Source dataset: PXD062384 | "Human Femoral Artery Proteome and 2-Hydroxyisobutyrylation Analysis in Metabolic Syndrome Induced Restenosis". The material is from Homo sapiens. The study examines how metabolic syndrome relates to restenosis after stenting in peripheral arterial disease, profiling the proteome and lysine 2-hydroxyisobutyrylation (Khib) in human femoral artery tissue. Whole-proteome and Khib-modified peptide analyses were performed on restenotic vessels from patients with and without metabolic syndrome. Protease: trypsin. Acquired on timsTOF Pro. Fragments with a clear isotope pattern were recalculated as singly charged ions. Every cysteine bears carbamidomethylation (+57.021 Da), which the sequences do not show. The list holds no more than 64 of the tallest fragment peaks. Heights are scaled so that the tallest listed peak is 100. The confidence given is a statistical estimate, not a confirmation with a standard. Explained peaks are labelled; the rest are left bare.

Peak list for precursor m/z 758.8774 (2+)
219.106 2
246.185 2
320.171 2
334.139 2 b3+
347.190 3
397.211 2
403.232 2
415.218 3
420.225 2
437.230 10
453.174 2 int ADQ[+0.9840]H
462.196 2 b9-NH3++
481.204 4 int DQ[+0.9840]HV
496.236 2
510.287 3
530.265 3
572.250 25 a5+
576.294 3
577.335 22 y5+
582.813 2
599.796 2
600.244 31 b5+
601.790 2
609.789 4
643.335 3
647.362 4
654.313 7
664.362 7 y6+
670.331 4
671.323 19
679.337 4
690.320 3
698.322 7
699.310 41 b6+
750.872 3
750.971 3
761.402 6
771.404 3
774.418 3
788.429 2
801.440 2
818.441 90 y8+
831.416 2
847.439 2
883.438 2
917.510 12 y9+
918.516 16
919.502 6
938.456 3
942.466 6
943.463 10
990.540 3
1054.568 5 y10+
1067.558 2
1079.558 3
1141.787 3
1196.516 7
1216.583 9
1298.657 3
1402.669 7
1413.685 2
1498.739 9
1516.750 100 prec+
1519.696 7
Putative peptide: FADQ[+0.9840]HVPGSPFSVK
Reliability: high
Molecular formula: C70H101N17O21
Precursor mass error: +2.9 ppm
Backbone bonds with an ion: 6 of 13
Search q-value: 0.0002
Source protein: Filamin-A (FLNA, P21333)
Taxon: Homo sapiens
Neutral mass: 1515.740 Da
Order not fixed by the main ion series: F1-D3, P7-G8, P10-K14